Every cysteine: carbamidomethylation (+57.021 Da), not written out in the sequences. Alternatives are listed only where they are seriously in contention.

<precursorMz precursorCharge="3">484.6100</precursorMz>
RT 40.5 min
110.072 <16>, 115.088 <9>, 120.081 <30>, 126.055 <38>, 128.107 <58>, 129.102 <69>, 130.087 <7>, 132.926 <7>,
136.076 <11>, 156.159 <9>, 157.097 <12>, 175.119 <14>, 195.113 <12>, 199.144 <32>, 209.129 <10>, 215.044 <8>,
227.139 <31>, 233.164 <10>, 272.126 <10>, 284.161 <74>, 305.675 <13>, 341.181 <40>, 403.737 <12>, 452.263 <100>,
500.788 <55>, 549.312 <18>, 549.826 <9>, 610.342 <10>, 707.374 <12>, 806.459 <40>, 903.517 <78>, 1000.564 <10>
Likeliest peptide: (+42.01)-LAGAPPPPVHAINR [85%]; or anything else [15%]
Modifications: acetylation on the N-terminus; Molecular formula: C66H106N20O17; Mass error: +2.5 ppm; Share of listed intensity explained: 65%; Source protein: Solute carrier family 23 member 1 (SLC23A1, Q9UHI7); Residues: 345-358; Observed mass: 1450.808 Da
Peaks accounted for:
m/z 452.263: y8^2
m/z 903.517: y8
m/z 284.161: b3
m/z 128.107: a1
m/z 500.788: y9^2
m/z 806.459: y7
m/z 199.144: a2
m/z 227.139: b2
m/z 110.072: Imm-H
m/z 175.119: y1
m/z 305.675: y5^2
m/z 195.113: internal PP
m/z 403.737: y7^2
m/z 1000.564: y9
m/z 610.342: y5
m/z 209.129: b2-18

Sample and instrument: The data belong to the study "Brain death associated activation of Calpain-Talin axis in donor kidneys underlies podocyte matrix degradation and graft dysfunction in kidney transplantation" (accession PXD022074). Biological source: Homo sapiens. Sample details: run type: fraction series; material: kidney cortex biopsy, pooled; fraction: gel slice 10. Proteins were cut into peptides with trypsin. Acquisition was done on Q Exactive HF.